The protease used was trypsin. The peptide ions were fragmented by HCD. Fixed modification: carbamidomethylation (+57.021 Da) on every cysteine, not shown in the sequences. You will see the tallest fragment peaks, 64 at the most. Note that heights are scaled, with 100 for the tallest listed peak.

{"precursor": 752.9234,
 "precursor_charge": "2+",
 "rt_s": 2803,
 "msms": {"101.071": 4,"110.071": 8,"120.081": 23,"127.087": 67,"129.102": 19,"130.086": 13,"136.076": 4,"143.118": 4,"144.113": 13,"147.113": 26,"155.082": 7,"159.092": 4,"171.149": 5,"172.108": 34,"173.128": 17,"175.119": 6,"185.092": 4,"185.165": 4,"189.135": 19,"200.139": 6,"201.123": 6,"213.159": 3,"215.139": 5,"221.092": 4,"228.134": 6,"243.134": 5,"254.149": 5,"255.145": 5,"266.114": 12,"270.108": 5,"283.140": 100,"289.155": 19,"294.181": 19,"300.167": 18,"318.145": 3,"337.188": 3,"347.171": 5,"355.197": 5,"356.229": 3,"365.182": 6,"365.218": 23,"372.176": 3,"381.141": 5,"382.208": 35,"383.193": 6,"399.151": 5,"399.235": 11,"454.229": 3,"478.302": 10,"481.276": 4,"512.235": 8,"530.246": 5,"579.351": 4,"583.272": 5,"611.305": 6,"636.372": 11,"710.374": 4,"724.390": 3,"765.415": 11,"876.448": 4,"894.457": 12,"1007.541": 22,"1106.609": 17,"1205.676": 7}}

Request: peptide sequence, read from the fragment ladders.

Given a precursor m/z of 752.9234 and a charge of 2+, the neutral mass equals 1503.832 Da.

y series (read from the C-terminus; start 19.018, water plus a proton):
y1 147.113: +128.095 = K
y2 294.181: +147.068 = F
y3 365.218: +71.037 = A
y4 478.302: +113.084 = L/I
y5 579.351: +101.049 = T
y6 636.372: +57.021 = G
y7 765.415: +129.043 = E
y8 894.457: +129.042 = E
y9 1007.541: +113.084 = L/I
y10 1106.609: +99.068 = V
y11 1205.676: +99.067 = V
End of the y ladder to MH+: 299.16 = a gap that may be L/I + W (this step gives no order)

b series, read from the N-terminus, beginning at a proton (1.007):
b1 172.108: +171.101 = K with the terminal +43.01
b2 300.167: +128.059 = Q
b3 399.235: +99.068 = V

The spectrum matches [Carbamyl]-KQVVLEEGTIAFK, whose calculated mass is 1503.830 Da. Caveat: nothing in these steps tells L from I.

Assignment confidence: near certain, 99%
Fragment assignments:
101.071 imm. Q
120.081 imm. F
129.102 y(1)-H2O
130.086 y(1)-NH3
144.113 a(1)
147.113 y(1)
172.108 b(1)
185.165 internal VL-CO
200.139 internal QV-CO
213.159 internal VL
215.139 internal TI
228.134 internal QV
243.134 internal LE
283.140 b(2)-NH3
294.181 y(2)
300.167 b(2)
365.218 y(3)
372.176 internal LEE
382.208 b(3)-NH3
399.235 b(3)
478.302 y(4)
481.276 b(4)-NH3
579.351 y(5)
636.372 y(6)
765.415 y(7)
876.448 y(8)-H2O
894.457 y(8)
1007.541 y(9)
1106.609 y(10)
1205.676 y(11)